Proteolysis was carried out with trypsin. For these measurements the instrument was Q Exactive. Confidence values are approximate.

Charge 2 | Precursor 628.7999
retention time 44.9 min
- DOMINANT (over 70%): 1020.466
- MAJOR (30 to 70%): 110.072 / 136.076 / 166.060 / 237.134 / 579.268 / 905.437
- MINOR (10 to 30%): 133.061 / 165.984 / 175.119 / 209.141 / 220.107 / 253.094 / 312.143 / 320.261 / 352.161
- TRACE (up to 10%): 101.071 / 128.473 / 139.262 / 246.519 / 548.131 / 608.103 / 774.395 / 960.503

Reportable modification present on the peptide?
No, none.

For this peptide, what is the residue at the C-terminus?
R (arginine).

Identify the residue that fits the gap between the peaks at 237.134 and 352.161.
The two peaks differ by 115.027; this matches aspartate (D), residue mass 115.027.

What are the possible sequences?
VHDMDLLEER (confident, 99%)

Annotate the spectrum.
mz,ion
175.12,y1
774.40,y6
905.44,y7
1020.47,y8
579.27,y9^2
237.13,b2
352.16,b3
209.14,a2
253.09,internal-HD
110.07,Imm-H